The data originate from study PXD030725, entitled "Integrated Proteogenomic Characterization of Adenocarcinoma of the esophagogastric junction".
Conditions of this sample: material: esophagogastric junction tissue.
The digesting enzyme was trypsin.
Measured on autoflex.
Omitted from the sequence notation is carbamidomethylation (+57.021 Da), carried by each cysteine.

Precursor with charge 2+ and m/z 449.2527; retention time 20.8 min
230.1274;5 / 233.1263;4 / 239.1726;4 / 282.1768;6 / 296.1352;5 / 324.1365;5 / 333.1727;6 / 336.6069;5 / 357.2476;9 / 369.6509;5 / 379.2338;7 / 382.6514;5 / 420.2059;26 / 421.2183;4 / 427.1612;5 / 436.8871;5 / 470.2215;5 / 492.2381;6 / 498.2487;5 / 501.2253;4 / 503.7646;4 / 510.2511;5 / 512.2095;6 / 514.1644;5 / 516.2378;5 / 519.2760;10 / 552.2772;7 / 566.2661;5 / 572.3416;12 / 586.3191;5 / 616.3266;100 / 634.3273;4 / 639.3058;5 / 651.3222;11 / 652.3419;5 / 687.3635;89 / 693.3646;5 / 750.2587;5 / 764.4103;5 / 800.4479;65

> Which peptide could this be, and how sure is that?
PLAPVSGEK 0.99

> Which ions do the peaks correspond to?
282.1768 = b3+, 333.1727 = y3+, 379.2338 = b4+, 420.2059 = y4+, 470.2215 = internal PVSGE, 519.2760 = y5+, 616.3266 = y6+, 687.3635 = y7+, 800.4479 = y8+

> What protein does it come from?
Lipase maturation factor 2 (LMF2, Q9BU23), residues 665 to 673.